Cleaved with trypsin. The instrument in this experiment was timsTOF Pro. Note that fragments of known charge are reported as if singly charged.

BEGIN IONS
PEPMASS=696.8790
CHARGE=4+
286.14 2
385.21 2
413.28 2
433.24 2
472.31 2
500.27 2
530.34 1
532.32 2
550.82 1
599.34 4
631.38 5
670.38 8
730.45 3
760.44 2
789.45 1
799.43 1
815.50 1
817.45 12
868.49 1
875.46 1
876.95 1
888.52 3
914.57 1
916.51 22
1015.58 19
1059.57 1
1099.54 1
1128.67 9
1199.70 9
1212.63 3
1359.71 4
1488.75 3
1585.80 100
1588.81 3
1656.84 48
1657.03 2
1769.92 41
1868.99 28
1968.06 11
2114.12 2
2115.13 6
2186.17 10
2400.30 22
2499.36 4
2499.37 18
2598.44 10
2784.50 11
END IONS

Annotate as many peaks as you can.
286.14 [b3] | 385.21 [b4] | 413.28 [int. VVK(+86.04)] | 433.24 [int. K(+86.04)AF] | 532.32 [int. VK(+86.04)AF] | 599.34 [b5] | 670.38 [b6] | 760.44 [y6] | 789.45 [a7] | 799.43 [b7-H2O] | 817.45 [b7] | 875.46 [y7] | 876.95 [y15-NH3^2] | 888.52 [a8] | 916.51 [b8] | 1015.58 [b9] | 1099.54 [y9] | 1128.67 [b10] | 1199.70 [b11] | 1212.63 [y10] | 1359.71 [y11] | 1488.75 [y12] | 1585.80 [y13] | 1656.84 [y14] | 1769.92 [y15] | 1868.99 [y16] | 1968.06 [y17] | 2115.13 [y18] | 2186.17 [y19] | 2400.30 [y20] | 2499.36 [y21] | 2598.44 [y22] | 2784.50 [precursor]

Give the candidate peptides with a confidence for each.
GEVVK(+86.04)AFVVLAPEFLSHDRDQLTK (probable, 90%)

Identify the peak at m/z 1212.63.
The m/z 1212.63 peak is y10, meaning the last 10 residues (LSHDRDQLTK), charge 1+.